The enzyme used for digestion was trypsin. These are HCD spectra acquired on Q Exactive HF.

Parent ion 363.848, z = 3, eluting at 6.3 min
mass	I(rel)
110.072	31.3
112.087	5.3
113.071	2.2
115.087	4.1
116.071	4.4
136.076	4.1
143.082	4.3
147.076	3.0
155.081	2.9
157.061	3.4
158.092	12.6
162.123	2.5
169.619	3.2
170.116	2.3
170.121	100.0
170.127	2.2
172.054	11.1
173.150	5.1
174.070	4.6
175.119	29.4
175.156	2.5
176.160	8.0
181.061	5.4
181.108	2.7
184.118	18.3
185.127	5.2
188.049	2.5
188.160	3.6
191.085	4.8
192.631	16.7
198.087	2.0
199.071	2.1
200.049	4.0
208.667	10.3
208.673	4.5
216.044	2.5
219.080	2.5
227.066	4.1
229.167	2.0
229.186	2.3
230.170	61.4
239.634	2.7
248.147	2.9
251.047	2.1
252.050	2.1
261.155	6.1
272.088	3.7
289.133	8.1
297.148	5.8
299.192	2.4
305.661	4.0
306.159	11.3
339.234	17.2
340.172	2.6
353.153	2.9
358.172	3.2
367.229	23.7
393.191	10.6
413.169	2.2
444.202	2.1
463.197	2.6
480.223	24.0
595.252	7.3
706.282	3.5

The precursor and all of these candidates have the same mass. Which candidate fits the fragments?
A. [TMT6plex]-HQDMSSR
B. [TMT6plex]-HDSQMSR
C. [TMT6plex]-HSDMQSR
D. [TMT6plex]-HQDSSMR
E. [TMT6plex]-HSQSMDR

Best fit: D
Counting the matched b and y ions gives 7 for A, 4 for B, 3 for C, 9 for D and 3 for E.

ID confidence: 0.99
Peaks accounted for: 230.170 = whole tag, 110.072 = immonium H, 175.119 = y1, 480.223 = y4, 367.229 = b1, 184.118 = b1^2, 339.234 = a1, 158.092 = y1-NH3, 306.159 = y2, 393.191 = y3, 289.133 = y2-NH3, 595.252 = y5, 297.148 = b3-NH3^2, 112.087 = immonium R-NH3, 191.085 = internal SM-CO, 305.661 = b3^2, 706.282 = y6-NH3, 358.172 = precursor-NH3^3, 248.147 = b2^2, 353.153 = y6-H2O^2, 239.634 = b2-NH3^2, 340.172 = b4-H2O^2, 463.197 = y4-NH3, 219.080 = internal SM